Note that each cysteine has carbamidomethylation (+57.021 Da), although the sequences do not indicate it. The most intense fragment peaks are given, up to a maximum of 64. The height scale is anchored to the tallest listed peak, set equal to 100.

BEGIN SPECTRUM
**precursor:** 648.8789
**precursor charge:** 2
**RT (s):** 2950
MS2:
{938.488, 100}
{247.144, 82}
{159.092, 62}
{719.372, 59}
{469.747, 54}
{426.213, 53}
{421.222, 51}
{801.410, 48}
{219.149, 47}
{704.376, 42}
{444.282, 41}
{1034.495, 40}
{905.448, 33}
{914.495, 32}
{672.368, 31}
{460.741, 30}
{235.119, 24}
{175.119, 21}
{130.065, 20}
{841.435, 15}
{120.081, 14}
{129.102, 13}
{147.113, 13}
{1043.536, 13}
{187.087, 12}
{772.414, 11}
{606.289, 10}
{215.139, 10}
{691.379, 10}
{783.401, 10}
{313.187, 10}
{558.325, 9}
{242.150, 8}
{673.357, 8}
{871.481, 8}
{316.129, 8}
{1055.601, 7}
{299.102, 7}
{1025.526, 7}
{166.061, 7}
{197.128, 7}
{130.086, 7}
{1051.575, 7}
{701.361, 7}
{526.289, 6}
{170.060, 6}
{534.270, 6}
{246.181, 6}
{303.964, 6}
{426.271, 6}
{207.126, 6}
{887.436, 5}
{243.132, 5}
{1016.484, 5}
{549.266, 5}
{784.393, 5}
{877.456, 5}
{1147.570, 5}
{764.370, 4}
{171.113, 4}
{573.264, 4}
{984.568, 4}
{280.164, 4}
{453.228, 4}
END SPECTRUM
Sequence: LQALVVMAAQPR
Reliability: 90%
Alternative assignments: -
Modified residues: none; Calculated mass: 1295.7384 Da; Intensity explained: 6%; Bond coverage: 5 of 11; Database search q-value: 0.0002; Protein: Semaphorin-4C (SEMA4C, Q9C0C4); Taxon: Homo sapiens; Neutral mass: 1295.743 Da; Stretches of unproven order: L1-Q2, V6-P11
Annotated peaks: 175.12 y1; 242.15 b2; 313.19 b3; 426.27 b4; 772.41 y7; 871.48 y8; 984.57 y9; 1055.60 y10

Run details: Derived from Homo sapiens. Conditions of this sample: run type: blank. Protease: trypsin. The fragmentation method was HCD, and the measurements were made on Q Exactive HF.